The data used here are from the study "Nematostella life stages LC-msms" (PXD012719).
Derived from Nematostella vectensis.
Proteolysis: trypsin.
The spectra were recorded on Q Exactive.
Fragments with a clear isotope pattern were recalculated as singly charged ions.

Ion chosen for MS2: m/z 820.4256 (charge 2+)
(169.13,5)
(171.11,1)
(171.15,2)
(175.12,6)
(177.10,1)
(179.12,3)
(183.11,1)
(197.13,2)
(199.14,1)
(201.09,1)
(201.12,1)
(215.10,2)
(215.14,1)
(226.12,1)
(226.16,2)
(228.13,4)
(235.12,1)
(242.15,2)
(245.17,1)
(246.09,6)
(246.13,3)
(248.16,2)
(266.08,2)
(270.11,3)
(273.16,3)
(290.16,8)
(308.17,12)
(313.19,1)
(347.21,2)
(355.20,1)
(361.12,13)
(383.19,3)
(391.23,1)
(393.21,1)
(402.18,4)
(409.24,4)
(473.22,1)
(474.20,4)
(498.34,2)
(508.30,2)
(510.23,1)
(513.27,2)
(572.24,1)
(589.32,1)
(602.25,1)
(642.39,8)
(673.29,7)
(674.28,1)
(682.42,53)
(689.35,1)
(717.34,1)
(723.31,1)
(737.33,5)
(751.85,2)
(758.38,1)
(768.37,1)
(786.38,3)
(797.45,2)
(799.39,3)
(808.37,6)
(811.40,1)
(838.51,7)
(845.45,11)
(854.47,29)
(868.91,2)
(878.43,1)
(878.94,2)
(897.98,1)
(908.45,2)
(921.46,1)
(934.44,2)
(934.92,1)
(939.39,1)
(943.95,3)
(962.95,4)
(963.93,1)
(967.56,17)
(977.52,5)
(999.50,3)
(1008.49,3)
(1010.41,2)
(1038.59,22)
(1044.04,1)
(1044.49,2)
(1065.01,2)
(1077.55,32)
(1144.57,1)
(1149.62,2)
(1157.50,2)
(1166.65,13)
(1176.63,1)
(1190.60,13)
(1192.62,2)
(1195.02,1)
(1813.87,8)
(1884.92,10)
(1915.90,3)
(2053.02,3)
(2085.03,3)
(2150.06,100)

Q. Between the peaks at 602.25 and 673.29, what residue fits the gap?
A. The difference is 71.04, which corresponds to alanine (A), residue mass 71.04.

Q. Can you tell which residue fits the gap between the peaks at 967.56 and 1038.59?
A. For a gap of 71.03, the match is alanine (A), with residue mass 71.04.

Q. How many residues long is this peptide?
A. 15 residues.

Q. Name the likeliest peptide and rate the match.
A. AEC[Carbamidomethyl]LQAIGDPSPLIR (0.99)

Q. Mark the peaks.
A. y1 at 175.12, b2 at 201.09, internal-AIG at 242.15, internal-GDP at 270.11, internal-LQA at 313.19, b3 at 361.12, internal-IGDP at 383.19, internal-C[Carbamidomethyl]LQ at 402.18, internal-C[Carbamidomethyl]LQA at 473.22, b4 at 474.20, y4 at 498.34, b5 at 602.25, b6 at 673.29, y6 at 682.42, a7 at 758.38, b7-H2O at 768.37, b7 at 786.38, y7 at 797.45, y8 at 854.47, y9 at 967.56, y10 at 1038.59, y11-NH3 at 1149.62, y11 at 1166.65

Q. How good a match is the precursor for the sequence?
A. Error in ppm: -2.0 (calculated m/z 820.4272).